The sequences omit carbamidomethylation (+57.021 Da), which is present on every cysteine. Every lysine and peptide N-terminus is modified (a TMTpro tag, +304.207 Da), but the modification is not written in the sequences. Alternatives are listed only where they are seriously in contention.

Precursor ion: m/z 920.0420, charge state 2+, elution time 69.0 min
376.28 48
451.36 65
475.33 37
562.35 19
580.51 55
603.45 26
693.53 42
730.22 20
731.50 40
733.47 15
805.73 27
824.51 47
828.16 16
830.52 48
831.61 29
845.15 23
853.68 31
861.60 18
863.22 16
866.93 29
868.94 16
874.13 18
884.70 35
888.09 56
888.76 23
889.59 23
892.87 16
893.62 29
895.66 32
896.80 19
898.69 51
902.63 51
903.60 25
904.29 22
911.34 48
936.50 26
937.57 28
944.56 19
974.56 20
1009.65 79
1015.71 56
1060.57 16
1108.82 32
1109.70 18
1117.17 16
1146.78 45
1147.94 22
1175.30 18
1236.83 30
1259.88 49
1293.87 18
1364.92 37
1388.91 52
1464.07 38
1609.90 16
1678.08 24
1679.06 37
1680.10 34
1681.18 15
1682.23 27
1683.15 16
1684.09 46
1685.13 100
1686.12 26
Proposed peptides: {"AVQQVNAMIEK": "99%"}
Mods: only the fixed ones
Elemental formula: C68[13C]14H141N17[15N]4O23S
Precursor error: +6.2 ppm
Explained intensity: 50%
Bonds covered: 10 of 10
Protein match: Deoxyhypusine synthase (DHPS, P49366)
Labelled peaks: 1009.65 = y6, 451.36 = y1, 1015.71 = b7, 580.51 = y2, 1388.91 = b10, 1259.88 = b9, 911.34 = precursor-18^2, 376.28 = b1, 830.52 = b5, 824.51 = y4, 1146.78 = b8, 693.53 = y3, 731.50 = b4, 1464.07 = y10, 475.33 = b2, 1364.92 = y9, 1108.82 = y7, 895.66 = y5, 1236.83 = y8, 831.61 = b5+i, 603.45 = b3, 1147.94 = b8+i, 562.35 = y2-18, 944.56 = b6, 896.80 = y5+i, 1109.70 = y7+i

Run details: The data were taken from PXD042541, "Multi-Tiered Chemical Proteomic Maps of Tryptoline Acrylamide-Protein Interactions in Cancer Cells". Organism(s): Homo sapiens. The sample: strain: Ramos; material: cells. Digestion enzyme: trypsin. Fragmentation was done with CID. Fragment m/z values are accurate only to about 0.5.